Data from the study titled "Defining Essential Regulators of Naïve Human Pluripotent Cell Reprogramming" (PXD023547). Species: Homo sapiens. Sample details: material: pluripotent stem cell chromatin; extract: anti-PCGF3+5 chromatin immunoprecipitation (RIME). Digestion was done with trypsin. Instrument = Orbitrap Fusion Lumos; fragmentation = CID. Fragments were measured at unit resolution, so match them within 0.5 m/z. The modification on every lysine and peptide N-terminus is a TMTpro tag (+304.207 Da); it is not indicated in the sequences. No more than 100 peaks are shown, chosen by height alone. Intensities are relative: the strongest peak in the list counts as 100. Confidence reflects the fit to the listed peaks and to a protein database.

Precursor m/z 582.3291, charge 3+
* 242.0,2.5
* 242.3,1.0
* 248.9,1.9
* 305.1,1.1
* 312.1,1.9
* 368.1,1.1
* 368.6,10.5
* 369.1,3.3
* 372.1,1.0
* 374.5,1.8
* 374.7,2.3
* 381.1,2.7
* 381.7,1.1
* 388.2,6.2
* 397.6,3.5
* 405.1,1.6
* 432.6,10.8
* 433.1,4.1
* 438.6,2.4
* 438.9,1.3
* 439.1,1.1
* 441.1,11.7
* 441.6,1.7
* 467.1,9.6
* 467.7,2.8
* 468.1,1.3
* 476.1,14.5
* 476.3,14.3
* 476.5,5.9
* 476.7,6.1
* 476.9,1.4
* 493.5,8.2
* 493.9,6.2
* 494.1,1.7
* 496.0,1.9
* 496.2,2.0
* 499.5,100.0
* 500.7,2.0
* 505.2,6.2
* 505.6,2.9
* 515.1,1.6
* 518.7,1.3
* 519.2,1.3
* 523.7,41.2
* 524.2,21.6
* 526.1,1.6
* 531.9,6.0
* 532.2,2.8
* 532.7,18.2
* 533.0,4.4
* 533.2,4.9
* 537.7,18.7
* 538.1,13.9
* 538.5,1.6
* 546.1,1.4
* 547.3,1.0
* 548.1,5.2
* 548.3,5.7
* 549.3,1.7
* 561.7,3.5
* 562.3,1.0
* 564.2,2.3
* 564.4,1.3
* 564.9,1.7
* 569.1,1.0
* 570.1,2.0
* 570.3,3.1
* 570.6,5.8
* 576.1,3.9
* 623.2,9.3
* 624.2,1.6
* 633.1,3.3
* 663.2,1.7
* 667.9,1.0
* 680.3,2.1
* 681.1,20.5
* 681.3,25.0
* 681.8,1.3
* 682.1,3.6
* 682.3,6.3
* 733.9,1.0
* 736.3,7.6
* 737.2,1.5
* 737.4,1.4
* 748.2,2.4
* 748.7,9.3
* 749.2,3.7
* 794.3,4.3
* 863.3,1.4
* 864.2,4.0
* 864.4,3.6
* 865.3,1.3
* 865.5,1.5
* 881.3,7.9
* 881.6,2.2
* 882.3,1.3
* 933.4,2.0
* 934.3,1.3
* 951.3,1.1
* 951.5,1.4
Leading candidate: NGFIQSLKDD [99%]
Modifications: only the fixed ones; Calculated mass: 1743.9652 Da; Protein match: Immunoglobulin G-binding protein A (spa, P38507); Organism: Staphylococcus aureus; Peptide ends: one end was not made by the enzyme
What each peak is:
523.7 → b7-H2O²⁺
681.3 → y3
532.7 → b7²⁺
476.1 → b2
441.1 → y5²⁺
368.6 → b4²⁺
467.1 → b6-H2O²⁺
748.7 → b8²⁺
623.2 → b3
881.3 → y5
736.3 → b4
505.2 → y6²⁺
794.3 → y4
864.4 → b5
561.7 → y7²⁺
933.4 → b6-H2O
624.2 → b3 iso1
737.2 → b4 iso1
865.3 → b5 iso1
934.3 → b6-H2O iso1